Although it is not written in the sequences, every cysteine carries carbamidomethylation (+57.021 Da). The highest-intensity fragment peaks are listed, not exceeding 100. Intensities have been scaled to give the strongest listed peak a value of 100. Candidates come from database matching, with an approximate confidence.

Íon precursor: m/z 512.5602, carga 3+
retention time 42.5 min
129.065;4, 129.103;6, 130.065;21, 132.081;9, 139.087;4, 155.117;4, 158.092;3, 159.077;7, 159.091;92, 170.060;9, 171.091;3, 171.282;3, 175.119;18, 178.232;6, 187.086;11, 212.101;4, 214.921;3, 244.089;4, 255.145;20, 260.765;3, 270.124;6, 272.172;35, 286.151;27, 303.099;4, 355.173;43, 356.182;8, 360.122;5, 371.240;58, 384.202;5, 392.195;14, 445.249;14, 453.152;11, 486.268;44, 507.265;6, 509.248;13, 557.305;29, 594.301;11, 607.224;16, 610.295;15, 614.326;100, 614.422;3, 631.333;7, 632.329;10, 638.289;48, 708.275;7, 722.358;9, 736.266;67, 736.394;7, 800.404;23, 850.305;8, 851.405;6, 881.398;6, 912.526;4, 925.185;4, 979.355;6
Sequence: RES[Phospho]PGEWGADVPR
Probability: 0.99
Calculated monoisotopic mass: 1534.6566 Da
Explained intensity: 75%
Bond coverage: 10 of 12
Observed mass: 1534.659 Da
Annotation: 129.065 (GA internal), 158.092 (y1-NH3), 159.091 (immonium W), 175.119 (y1), 255.145 (y2-NH3), 272.172 (y2), 286.151 (b2), 355.173 (b3-H3PO4), 360.122 (b6-NH3 2+), 371.240 (y3), 392.195 (y7-NH3 2+), 453.152 (b3), 486.268 (y4), 509.248 (b5-H3PO4), 557.305 (y5), 607.224 (b5), 614.326 (y6), 638.289 (b6-H3PO4), 708.275 (a6), 736.266 (b6), 800.404 (y7), 881.398 (b8-H3PO4)

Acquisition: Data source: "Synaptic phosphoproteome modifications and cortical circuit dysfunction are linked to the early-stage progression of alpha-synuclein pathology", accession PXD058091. Biological source: Mus musculus. Conditions of this sample: strain: C57; material: sensorimotor cortex homogenate; treatment: alpha-synuclein preformed fibrils; time: 3 months post-injection; extract: phosphopeptide enrichment (PolyMAC). The proteins had been digested by trypsin. How were the spectra acquired? On Orbitrap Fusion Lumos, using HCD.